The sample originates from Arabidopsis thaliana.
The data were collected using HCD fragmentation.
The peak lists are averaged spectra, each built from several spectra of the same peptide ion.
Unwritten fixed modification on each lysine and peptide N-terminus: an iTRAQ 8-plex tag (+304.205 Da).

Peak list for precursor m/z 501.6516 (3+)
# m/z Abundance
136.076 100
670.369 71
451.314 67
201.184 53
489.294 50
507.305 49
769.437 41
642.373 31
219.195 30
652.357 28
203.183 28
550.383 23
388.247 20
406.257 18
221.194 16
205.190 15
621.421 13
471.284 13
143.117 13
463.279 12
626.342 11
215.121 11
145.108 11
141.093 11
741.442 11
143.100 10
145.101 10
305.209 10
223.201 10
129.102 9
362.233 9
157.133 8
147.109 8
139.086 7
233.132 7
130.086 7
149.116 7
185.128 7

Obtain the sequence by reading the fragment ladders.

With a charge of 3+, the precursor at m/z 501.6516 amounts to 1501.933 Da as a neutral molecule.

We read the y series from the C-terminus, starting from water plus a proton (19.018):
y1 451.314: +432.296 = K(+304.21)
y2 550.383: +99.069 = V
y3 621.421: +71.038 = A
From the end of the y ladder to the whole peptide (MH+): 881.52 = an unread stretch

Starting from a proton (1.007), the b series reads from the N-terminus:
b1 406.257: +405.250 = T with the terminal +304.21
b2 507.305: +101.048 = T
b3 670.369: +163.064 = Y
b4 769.437: +99.068 = V

Between the cleavages of b 769.437 and y 621.421, by the precursor mass: 113.09 = L/I

Record: peptide TTYVLAVK, matched; mass 1501.933 Da, calculated. The ladders do not distinguish L from I.

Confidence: 0.99
Identified fragments: 136.08: imm. Y, 157.13: internal LA-CO, 185.13: internal LA, 305.21: intact tag, 406.26: b(1), 451.31: y(1), 489.29: b(2)-H2O, 507.31: b(2), 550.38: y(2), 621.42: y(3), 642.37: a(3), 652.36: b(3)-H2O, 670.37: b(3), 741.44: a(4), 769.44: b(4)